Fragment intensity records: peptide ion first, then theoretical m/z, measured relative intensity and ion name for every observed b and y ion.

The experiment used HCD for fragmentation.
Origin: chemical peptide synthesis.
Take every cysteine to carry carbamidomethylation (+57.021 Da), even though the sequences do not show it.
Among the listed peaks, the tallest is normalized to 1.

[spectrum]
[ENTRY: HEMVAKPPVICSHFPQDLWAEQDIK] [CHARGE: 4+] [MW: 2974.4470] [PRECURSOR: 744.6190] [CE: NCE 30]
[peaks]
147.113;0.31 [y_1]
260.197;0.43 [y_2]
267.109;0.77 [b_2]
375.224;0.11 [y_3]
397.205;0.49 [b_7 2+]
398.149;0.32 [b_3]
495.265;0.14 [b_9 2+]
496.248;0.25 [b_13 3+]
497.218;0.57 [b_4]
503.282;0.22 [y_4]
545.271;0.15 [b_14 3+]
551.807;0.03 [b_10 2+]
568.255;0.60 [b_5]
620.308;0.06 [b_16 3+]
632.325;0.26 [y_5]
658.650;0.86 [b_17 3+]
671.836;0.77 [y_11 2+]
675.339;0.14 [b_12 2+]
696.350;0.72 [b_6]
703.362;0.62 [y_6]
728.358;0.05 [y_18 3+]
743.868;0.40 [b_13 2+]
745.370;1.00 [y_12 2+]
758.371;0.05 [b_19 3+]
760.709;0.52 [y_19 3+]
782.050;0.11 [b_20 3+]
803.407;0.25 [y_20 3+]
817.403;0.45 [b_14 2+]
857.415;0.05 [y_14 2+]
889.441;0.77 [y_7]
890.455;0.23 [b_8]
903.789;0.05 [y_23 3+]
937.431;0.06 [y_15 2+]
987.472;0.20 [b_17 2+]
993.973;0.15 [y_16 2+]
1002.525;0.34 [y_8]
1043.507;0.05 [y_17 2+]
1044.014;0.28 [b_18 2+]
1092.033;0.48 [y_18 2+]
1117.552;0.32 [y_9]
1140.560;0.45 [y_19 2+]
1245.611;0.17 [y_10]
1342.664;0.55 [y_11]
1489.732;0.05 [y_12]

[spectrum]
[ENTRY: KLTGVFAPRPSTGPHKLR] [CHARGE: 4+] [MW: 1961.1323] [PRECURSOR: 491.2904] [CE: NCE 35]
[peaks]
175.119;0.14 [y_1]
242.186;0.05 [b_2]
277.182;0.02 [y_4 2+]
288.203;0.04 [y_2]
325.708;0.04 [y_5 2+]
343.234;0.04 [b_3]
354.219;0.02 [y_6 2+]
415.911;0.02 [y_11 3+]
416.298;0.10 [y_3]
439.590;0.02 [y_12 3+]
448.259;0.01 [y_8 2+]
488.613;0.09 [y_13 3+]
496.785;0.04 [y_9 2+]
499.324;0.02 [b_5]
521.635;0.05 [y_14 3+]
540.642;0.04 [y_15 3+]
553.357;0.06 [y_4]
574.325;0.07 [y_16 3+]
574.836;0.02 [y_10 2+]
623.362;0.41 [y_11 2+]
628.362;0.02 [b_12 2+]
646.392;0.02 [b_6]
656.872;0.04 [b_13 2+]
658.881;0.35 [y_12 2+]
707.431;0.02 [y_6]
732.415;1.00 [y_13 2+]
773.928;0.02 [b_15 2+]
781.949;0.13 [y_14 2+]
810.460;0.41 [y_15 2+]
860.984;0.16 [y_16 2+]
992.564;0.06 [y_9]

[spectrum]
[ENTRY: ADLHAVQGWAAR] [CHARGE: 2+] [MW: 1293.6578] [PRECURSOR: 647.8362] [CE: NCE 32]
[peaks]
175.119;0.16 [y_1]
187.071;0.05 [b_2]
246.156;0.03 [y_2]
317.193;0.05 [y_3]
437.214;0.27 [b_4]
498.262;0.58 [y_9 2+]
508.251;0.31 [b_5]
554.804;0.20 [y_10 2+]
560.294;0.24 [y_5]
607.320;0.13 [b_6]
612.318;0.07 [y_11 2+]
688.353;0.38 [y_6]
735.378;0.04 [b_7]
787.421;0.63 [y_7]
858.458;1.00 [y_8]
978.479;0.04 [b_9]
995.517;0.17 [y_9]
1049.516;0.03 [b_10]

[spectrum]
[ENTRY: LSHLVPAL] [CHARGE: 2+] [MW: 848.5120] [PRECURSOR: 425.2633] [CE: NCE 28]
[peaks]
132.102;0.67 [y_1]
203.139;0.13 [y_2]
275.671;0.03 [b_5 2+]
300.192;0.42 [y_3]
324.197;0.26 [b_6 2+]
338.182;0.34 [b_3]
359.716;0.03 [b_7 2+]
451.266;0.54 [b_4]
550.335;1.00 [b_5]
647.388;0.07 [b_6]
718.425;0.35 [b_7]

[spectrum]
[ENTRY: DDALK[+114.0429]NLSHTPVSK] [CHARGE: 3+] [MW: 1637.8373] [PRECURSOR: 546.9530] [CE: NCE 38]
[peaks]
147.113;0.35 [y_1]
231.061;1.00 [b_2]
234.145;0.73 [y_2]
302.098;0.44 [b_3]
333.213;0.08 [y_3]
334.690;0.07 [y_6 2+]
378.206;0.06 [y_7 2+]
430.266;0.81 [y_4]
491.769;0.11 [y_9 2+]
531.314;0.28 [y_5]
612.838;0.10 [y_10 2+]
668.373;0.15 [y_6]
669.380;0.10 [y_11 2+]
755.405;0.28 [y_7]
868.489;0.07 [y_8]
982.532;0.25 [y_9]

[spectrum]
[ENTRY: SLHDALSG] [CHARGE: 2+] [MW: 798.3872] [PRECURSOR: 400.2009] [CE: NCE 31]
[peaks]
163.071;0.91 [y_2]
201.123;0.04 [b_2]
262.627;0.05 [b_5 2+]
319.169;0.02 [b_6 2+]
338.182;0.15 [b_3]
362.685;0.04 [b_7 2+]
453.209;0.33 [b_4]
524.246;1.00 [b_5]
599.278;0.02 [y_6]
637.330;0.37 [b_6]
724.362;0.03 [b_7]

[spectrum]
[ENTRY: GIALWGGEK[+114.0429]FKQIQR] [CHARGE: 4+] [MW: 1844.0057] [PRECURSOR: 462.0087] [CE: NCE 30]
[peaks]
171.113;0.14 [b_2]
175.119;0.05 [y_1]
242.150;0.05 [b_3]
303.178;0.04 [y_2]
336.711;0.01 [y_5 2+]
410.245;0.01 [y_6 2+]
416.262;0.05 [y_3]
416.567;0.01 [y_9 3+]
497.600;0.08 [y_11 3+]
531.314;0.08 [y_7 2+]
535.295;0.01 [y_12 3+]
544.320;0.09 [y_4]
595.836;0.08 [y_8 2+]
624.346;0.21 [y_9 2+]
652.857;1.00 [y_10 2+]
672.415;0.04 [y_5]
745.897;0.80 [y_11 2+]
802.439;0.02 [y_12 2+]
819.484;0.06 [y_6]
1061.621;0.01 [y_7]

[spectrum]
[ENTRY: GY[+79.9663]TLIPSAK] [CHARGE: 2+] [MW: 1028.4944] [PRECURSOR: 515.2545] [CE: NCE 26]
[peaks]
147.113;0.03 [y_1]
218.150;0.03 [y_2]
301.058;0.25 [b_2]
305.182;0.04 [y_3]
402.106;0.30 [b_3]
402.235;1.00 [y_4]
515.190;0.23 [b_4]
628.274;0.10 [b_5]
628.403;0.14 [y_6]
729.451;0.27 [y_7]